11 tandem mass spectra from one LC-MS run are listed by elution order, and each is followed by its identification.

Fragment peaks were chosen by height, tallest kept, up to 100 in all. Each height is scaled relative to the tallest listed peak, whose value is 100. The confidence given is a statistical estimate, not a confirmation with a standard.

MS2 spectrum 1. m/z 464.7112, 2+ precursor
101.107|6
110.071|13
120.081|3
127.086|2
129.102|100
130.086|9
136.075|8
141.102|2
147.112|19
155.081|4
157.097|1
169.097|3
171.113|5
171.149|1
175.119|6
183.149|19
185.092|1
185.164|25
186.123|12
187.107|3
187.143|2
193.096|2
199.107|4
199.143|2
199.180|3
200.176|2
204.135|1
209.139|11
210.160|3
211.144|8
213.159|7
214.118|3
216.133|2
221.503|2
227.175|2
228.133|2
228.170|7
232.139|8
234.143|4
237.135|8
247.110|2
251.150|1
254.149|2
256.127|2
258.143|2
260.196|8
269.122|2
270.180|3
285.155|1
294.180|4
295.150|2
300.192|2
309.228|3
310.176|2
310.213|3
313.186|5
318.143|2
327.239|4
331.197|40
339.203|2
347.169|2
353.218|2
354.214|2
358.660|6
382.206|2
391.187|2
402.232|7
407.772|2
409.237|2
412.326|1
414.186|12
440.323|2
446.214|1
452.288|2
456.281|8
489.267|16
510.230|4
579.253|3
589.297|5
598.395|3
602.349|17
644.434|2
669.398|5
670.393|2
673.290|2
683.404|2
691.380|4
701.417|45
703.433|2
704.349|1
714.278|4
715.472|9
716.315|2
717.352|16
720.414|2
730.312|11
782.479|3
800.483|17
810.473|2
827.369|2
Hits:
1) TPGYYDGR [0.90]
Chemical formula: C41H57N11O14; Calculated mass: 927.4086 Da; Cleavages seen: 7 of 7; Specificity: one end was not made by the enzyme
Assigned peaks: imm. Y 136.08, a2 171.11, y1 175.12, b2 199.11, a3 228.13, y2 232.14, b3 256.13, y3 347.17, y7++ 414.19, y4 510.23, y5 673.29, y6 730.31, y7 827.37

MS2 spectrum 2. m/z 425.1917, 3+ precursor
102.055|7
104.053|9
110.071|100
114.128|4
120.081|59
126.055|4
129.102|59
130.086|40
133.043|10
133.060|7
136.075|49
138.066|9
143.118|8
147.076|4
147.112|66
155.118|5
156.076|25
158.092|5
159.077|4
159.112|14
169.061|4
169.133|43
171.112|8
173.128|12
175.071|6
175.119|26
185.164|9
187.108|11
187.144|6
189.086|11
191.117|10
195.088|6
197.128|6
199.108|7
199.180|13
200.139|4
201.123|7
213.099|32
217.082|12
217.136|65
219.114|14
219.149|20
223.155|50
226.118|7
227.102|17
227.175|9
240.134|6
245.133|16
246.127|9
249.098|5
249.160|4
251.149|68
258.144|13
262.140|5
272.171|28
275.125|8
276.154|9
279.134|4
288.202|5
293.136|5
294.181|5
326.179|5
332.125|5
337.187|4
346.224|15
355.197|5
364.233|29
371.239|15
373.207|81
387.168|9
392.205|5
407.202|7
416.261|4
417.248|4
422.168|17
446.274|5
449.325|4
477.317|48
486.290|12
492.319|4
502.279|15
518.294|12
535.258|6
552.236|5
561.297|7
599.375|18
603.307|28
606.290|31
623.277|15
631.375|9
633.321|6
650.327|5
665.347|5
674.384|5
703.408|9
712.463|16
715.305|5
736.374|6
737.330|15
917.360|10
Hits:
1) LGSVSDYC(cam)VHH [0.90]
Chemical formula: C54H80N16O18S; Calculated mass: 1272.5557 Da; Cleavages seen: 8 of 10; Specificity: one end was not made by the enzyme
Assigned peaks: imm. H 110.07, imm. C(cam) 133.04, imm. Y 136.08, y1-H2O 138.07, a2 143.12, y1 156.08, b2 171.11, b3-H2O 240.13, b3 258.14, y2-H2O 275.13, y2 293.14, y3 392.21, y4 552.24, y5 715.31, y7 917.36

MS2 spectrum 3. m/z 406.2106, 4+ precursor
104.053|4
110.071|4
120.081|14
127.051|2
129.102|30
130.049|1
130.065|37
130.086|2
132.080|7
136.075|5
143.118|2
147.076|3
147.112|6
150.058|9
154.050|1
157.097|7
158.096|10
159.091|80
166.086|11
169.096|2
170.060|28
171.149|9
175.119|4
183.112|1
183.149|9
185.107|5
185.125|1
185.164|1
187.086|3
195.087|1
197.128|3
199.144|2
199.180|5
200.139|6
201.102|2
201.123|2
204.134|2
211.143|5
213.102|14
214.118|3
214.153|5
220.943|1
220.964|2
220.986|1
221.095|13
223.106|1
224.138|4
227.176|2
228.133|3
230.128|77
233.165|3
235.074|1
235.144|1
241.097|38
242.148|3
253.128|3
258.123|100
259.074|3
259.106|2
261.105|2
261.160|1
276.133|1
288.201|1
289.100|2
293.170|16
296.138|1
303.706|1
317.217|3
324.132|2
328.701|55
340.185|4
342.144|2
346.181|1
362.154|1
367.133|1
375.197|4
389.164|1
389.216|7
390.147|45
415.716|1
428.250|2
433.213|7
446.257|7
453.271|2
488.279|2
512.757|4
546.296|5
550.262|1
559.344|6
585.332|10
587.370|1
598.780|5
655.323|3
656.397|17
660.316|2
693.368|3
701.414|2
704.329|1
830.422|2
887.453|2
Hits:
1) VVNLGDHGHFLSNGR [0.90]
Chemical formula: C70H108N24O21; Calculated mass: 1620.8121 Da; Cleavages seen: 11 of 14; Specificity: one end was not made by the enzyme
Assigned peaks: imm. H 110.07, imm. F 120.08, a2 171.15, y1 175.12, b2 199.14, y3 346.18, y7++ 415.72, y4 433.21, y9++ 512.76, y5 546.30, y11++ 598.78, y12++ 655.32, y6 693.37, y7 830.42, y8 887.45

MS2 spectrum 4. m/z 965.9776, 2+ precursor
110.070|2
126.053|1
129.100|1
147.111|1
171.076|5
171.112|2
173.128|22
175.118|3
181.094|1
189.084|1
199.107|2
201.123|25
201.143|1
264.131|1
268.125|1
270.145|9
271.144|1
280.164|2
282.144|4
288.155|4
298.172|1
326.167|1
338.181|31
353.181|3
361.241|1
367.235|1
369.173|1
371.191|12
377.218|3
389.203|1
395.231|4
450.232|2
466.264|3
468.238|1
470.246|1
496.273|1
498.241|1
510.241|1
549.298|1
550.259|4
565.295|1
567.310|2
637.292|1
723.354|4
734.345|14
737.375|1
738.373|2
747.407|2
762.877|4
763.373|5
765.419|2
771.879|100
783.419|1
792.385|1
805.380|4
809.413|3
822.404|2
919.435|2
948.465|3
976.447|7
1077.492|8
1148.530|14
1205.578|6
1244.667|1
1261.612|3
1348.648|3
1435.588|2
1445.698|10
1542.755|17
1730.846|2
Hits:
1) TVSTPPSIATGNAPSPDYR [0.99]
Chemical formula: C83H131N23O30; Calculated mass: 1929.9432 Da; Cleavages seen: 15 of 18; Specificity: one end was not made by the enzyme
Assigned peaks: TP-CO internal 171.11, a2 173.13, y1 175.12, TP internal 199.11, b2 201.12, b3-H2O 270.15, PPS internal 282.14, b3 288.16, y2 338.18, APSP internal 353.18, b4-H2O 371.19, b4 389.20, PPSI internal 395.23, PPSIA internal 466.26, y4 550.26, b6-H2O 565.30, PPSIAT internal 567.31, y5 637.29, y14++ 723.35, y6 734.35, y15-H2O++ 762.88, y15-NH3++ 763.37, b8-H2O 765.42, y15++ 771.88, b8 783.42, y7 805.38, y16++ 822.40, y9 976.45, y10 1077.49, y11 1148.53, y12 1261.61, y13 1348.65, y14 1445.70, y15 1542.76

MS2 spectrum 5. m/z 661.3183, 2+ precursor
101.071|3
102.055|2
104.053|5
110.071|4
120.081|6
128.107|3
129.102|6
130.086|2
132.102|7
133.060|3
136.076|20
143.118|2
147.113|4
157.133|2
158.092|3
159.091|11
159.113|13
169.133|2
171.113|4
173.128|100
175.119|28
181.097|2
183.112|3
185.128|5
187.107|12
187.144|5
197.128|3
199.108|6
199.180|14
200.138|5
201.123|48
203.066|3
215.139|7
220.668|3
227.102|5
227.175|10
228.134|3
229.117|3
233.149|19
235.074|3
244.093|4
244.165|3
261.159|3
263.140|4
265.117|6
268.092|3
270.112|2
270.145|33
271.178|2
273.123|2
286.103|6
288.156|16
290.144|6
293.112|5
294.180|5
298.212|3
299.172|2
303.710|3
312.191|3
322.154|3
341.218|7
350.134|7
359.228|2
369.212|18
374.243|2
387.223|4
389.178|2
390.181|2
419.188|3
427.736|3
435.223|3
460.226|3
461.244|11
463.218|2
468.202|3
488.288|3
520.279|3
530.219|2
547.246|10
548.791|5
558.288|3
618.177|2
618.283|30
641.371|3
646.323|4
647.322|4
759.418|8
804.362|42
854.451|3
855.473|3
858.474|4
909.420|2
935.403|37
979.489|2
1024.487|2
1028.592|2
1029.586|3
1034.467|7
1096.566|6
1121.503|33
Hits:
1) SISVMWAQEDR [0.90]
Chemical formula: C56H88N16O19S; Calculated mass: 1320.6132 Da; Cleavages seen: 9 of 10; Specificity: one end was not made by the enzyme
Assigned peaks: imm. Q 101.07, imm. E 102.06, imm. M 104.05, y1-NH3 158.09, imm. W 159.09, SV-CO internal 159.11, a2 173.13, y1 175.12, b2-H2O 183.11, SV internal 187.11, b2 201.12, b3-H2O 270.15, b3 288.16, y2 290.14, a4 359.23, b4-H2O 369.21, b4 387.22, y3 419.19, y7++ 468.20, y4-NH3 530.22, y4 547.25, y5 618.28, y6 804.36, y7 935.40, y8 1034.47, y9 1121.50

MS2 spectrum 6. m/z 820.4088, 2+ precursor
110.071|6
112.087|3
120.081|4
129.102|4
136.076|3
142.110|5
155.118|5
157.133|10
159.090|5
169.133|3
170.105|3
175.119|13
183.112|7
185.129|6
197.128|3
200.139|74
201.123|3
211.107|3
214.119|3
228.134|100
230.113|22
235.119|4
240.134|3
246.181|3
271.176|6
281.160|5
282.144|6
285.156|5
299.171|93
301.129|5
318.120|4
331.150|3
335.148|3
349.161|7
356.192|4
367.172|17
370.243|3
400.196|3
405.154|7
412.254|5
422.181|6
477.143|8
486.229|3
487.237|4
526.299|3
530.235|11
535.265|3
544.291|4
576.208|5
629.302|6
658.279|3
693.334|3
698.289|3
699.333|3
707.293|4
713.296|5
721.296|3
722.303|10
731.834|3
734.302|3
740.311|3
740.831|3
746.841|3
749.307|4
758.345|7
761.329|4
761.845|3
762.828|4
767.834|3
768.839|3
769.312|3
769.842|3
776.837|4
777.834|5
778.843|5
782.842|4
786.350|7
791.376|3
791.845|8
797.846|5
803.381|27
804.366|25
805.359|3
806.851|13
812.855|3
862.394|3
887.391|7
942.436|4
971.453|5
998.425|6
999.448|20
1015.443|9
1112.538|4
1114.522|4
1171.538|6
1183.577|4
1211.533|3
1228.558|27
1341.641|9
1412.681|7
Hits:
1) NIAIGGVQEEVYHPN [0.99]
Chemical formula: C72H110N20O24; Calculated mass: 1638.8002 Da; Cleavages seen: 12 of 14; Specificity: one end was not made by the enzyme
Assigned peaks: imm. H 110.07, imm. Y 136.08, IA-CO internal 157.13, IA internal 185.13, a2 200.14, b2-NH3 211.11, GGV internal 214.12, b2 228.13, y2 230.11, HP internal 235.12, a3 271.18, b3-H2O 281.16, b3-NH3 282.14, GVQ internal 285.16, b3 299.17, YH internal 301.13, y3-H2O 349.16, y3 367.17, VYH internal 400.20, b4 412.25, b6 526.30, y4 530.24, y5 629.30, y6 758.35, y7 887.39, y8-NH3 998.43, y8 1015.44, y9 1114.52, y10 1171.54, y11-NH3 1211.53, y11 1228.56, y12 1341.64, y13 1412.68

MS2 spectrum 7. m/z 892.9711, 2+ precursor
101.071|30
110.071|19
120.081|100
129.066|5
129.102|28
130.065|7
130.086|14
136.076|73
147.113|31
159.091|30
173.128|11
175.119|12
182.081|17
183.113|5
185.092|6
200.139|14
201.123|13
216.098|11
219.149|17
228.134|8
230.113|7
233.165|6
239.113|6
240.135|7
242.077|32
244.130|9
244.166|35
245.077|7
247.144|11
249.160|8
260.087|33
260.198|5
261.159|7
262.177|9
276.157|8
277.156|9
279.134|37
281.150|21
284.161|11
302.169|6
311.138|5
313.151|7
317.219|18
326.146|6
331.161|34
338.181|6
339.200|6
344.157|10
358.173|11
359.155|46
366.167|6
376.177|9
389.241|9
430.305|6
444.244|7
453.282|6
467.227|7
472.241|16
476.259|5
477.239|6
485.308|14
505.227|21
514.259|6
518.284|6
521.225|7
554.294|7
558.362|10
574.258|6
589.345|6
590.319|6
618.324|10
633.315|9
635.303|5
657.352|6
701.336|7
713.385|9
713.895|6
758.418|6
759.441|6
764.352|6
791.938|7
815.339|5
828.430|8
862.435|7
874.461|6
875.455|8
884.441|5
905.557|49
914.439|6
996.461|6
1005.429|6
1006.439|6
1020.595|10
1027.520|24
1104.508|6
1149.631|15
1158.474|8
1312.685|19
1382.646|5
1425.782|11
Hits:
1) DSGVLYEDPHIQIGIK at M+1 [0.99]
Chemical formula: C80H126N20O26; Calculated mass: 1782.9152 Da; Cleavages seen: 11 of 15
Assigned peaks: imm. Q 101.07, imm. H 110.07, y1-H2O 129.10, y1-NH3 130.09, imm. Y 136.08, y1 147.11, b3-H2O 242.08, SGV internal 244.13, b3 260.09, y2 260.20, y3 317.22, a4 331.16, b4 359.16, y4 430.31, a5 444.24, y8++ 453.28, b5 472.24, PHIQ internal 476.26, LYED internal 521.23, y5 558.36, PHIQI internal 589.35, b6 635.30, y12++ 713.39, b7 764.35, y8 905.56, y9 1020.60, y10 1149.63, y11 1312.69, y12 1425.78

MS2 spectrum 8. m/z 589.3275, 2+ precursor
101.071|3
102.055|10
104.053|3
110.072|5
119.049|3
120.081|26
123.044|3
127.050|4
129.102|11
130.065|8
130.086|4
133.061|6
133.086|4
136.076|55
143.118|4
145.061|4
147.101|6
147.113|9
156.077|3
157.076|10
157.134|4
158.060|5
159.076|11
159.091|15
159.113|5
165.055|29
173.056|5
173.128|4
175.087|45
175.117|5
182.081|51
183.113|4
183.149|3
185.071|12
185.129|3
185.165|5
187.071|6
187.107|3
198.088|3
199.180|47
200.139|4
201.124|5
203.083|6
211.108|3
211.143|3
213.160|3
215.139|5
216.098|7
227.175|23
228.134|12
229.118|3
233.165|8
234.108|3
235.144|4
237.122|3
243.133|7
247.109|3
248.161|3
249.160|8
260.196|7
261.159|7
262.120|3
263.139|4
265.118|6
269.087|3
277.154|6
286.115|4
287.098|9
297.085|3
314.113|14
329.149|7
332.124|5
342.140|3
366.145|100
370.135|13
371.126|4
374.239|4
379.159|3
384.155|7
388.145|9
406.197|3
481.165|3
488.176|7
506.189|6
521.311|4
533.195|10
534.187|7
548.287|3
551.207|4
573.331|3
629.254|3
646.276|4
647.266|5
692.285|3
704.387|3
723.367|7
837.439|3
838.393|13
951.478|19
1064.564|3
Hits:
1) LLLDSDFNIK [0.98]
Chemical formula: C54H88N12O17; Calculated mass: 1176.6390 Da; Cleavages seen: 8 of 9; Specificity: one end was not made by the enzyme
Assigned peaks: imm. F 120.08, y1-H2O 129.10, y1-NH3 130.09, y1 147.11, a2 199.18, b2 227.18, y2 260.20, y3 374.24, y4 521.31, y6 723.37, y7 838.39, y8 951.48, y9 1064.56

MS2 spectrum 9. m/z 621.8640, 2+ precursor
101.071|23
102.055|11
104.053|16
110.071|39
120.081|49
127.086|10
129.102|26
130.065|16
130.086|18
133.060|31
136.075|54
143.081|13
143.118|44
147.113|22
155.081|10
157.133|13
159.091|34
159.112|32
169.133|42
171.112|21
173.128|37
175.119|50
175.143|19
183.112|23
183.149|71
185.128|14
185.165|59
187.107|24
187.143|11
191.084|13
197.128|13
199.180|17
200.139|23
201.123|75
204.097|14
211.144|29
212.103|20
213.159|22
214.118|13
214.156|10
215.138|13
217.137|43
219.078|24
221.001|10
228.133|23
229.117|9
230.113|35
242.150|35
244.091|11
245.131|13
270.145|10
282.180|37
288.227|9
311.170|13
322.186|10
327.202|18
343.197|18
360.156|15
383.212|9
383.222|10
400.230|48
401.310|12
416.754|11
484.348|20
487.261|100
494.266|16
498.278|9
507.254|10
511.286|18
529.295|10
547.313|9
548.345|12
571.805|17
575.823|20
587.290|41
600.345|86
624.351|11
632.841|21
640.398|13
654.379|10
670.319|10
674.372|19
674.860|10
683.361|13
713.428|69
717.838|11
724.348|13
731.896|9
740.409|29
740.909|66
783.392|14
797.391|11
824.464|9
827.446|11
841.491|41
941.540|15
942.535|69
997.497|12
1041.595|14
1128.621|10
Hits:
1) LSVTQLLSPQR at M+1 [0.99]
Chemical formula: C54H96N16O17; Calculated mass: 1240.7139 Da; Cleavages seen: 8 of 10
Assigned peaks: imm. Q 101.07, a2 173.13, y1 175.12, b2-H2O 183.11, b2 201.12, b3-H2O 282.18, TQL internal 343.20, y3 400.23, y4 487.26, b5-H2O 511.29, b5 529.30, y5 600.35, y6 713.43, y7-NH3 824.46, y7 841.49, y8 942.54, y9 1041.60

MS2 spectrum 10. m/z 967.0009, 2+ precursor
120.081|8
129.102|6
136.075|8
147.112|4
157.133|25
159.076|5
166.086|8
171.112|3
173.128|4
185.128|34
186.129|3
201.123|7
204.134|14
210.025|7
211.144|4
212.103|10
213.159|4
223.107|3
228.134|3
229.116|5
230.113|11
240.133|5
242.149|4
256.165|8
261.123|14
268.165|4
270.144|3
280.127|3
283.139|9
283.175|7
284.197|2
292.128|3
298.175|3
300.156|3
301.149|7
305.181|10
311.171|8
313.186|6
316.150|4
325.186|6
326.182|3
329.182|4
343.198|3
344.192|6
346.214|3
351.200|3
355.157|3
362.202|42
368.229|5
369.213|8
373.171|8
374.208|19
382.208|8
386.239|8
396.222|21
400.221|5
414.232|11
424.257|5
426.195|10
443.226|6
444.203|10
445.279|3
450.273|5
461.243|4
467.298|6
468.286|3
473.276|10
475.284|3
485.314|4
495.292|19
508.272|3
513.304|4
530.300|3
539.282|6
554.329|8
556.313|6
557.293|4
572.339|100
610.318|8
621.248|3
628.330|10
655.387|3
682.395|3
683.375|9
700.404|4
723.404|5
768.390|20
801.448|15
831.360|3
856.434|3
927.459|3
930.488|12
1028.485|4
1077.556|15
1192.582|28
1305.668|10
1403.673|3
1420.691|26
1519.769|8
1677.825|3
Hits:
1) ALAGTVDIDFETQPIGTGK [0.99]
Chemical formula: C85H137N21O30; Calculated mass: 1931.9840 Da; Cleavages seen: 17 of 18; Specificity: one end was not made by the enzyme
Assigned peaks: imm. F 120.08, y1-H2O 129.10, y1 147.11, a2 157.13, GT internal 159.08, IG internal 171.11, TV-CO internal 173.13, b2 185.13, b2 isotope 186.13, TV internal 201.12, y2 204.13, PI internal 211.14, TQ-H2O internal 212.10, DI internal 229.12, TQ internal 230.11, LAG internal 242.15, b3 256.17, PIG internal 268.17, y3 305.18, b4 313.19, TVD internal 316.15, AGTV internal 329.18, LAGT internal 343.20, y4-H2O 344.19, y4 362.20, PIGT internal 369.21, GTVD internal 373.17, a5 386.24, b5-H2O 396.22, b5 414.23, y5 475.28, b6-H2O 495.29, b6 513.30, y10++ 539.28, y6-H2O 554.33, y6 572.34, b7-H2O 610.32, b7 628.33, y7-NH3 683.38, y7 700.40, b8-H2O 723.40, y8 801.45, b9 856.43, y9 930.49, y10 1077.56, y11 1192.58, y12 1305.67, y13-NH3 1403.67, y13 1420.69, y14 1519.77, y16 1677.83

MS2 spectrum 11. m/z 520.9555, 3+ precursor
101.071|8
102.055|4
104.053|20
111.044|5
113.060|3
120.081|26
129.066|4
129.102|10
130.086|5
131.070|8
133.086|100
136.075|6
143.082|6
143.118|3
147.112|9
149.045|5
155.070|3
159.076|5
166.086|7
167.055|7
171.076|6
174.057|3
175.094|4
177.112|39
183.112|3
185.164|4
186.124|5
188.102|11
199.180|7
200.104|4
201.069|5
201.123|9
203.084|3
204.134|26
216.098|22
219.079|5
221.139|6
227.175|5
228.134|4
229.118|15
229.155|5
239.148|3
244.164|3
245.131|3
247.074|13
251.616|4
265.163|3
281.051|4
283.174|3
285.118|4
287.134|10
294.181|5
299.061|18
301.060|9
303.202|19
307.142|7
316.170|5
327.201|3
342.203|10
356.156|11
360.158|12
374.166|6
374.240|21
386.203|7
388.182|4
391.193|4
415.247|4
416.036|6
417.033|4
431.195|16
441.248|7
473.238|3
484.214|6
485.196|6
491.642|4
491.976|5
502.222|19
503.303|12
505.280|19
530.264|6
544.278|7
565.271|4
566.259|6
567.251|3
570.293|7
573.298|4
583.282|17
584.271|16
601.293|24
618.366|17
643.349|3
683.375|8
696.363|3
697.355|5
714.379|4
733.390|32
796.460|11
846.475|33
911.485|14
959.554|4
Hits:
1) NTSAQVILDLMAVGK at M+1 [0.99]
Chemical formula: C67H118N18O22S; Calculated mass: 1558.8389 Da; Cleavages seen: 12 of 14
Assigned peaks: imm. Q 101.07, imm. M 104.05, y1-H2O 129.10, y1-NH3 130.09, y1 147.11, y2-H2O 186.12, a2 188.10, y2 204.13, b2 216.10, AVG internal 228.13, b3-H2O 285.12, SAQ internal 287.13, y3 303.20, LMA internal 316.17, ILD internal 342.20, b4-H2O 356.16, DLM internal 360.16, b4 374.17, y4 374.24, SAQV internal 386.20, TSAQ internal 388.18, DLMA internal 431.20, b5-H2O 484.21, b5-NH3 485.20, b5 502.22, y5 505.28, a6 573.30, b6-H2O 583.28, b6-NH3 584.27, b6 601.29, y6 618.37, b7-H2O 696.36, b7-NH3 697.36, b7 714.38, y7 733.39, y8 846.48, y9 959.55

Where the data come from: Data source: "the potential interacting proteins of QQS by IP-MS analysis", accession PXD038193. Species: Arabidopsis thaliana. The study looks for proteins that interact with QQS in Arabidopsis anthers at flower stages 12-15. Anthers from plants overexpressing tagged QQS (35S:QQS-Flag or 35S:QQS-GFP) and from wild type were immunoprecipitated with anti-FLAG or anti-GFP and analysed by MS. Wild type serves as the background control for each tag. Recorded for this sample: material: anthers; time: flower stage 12-15; genotype: wild type; extract: anti-FLAG immunoprecipitation. Proteins were digested with trypsin. Tandem mass spectra were obtained on LTQ by means of HCD fragmentation.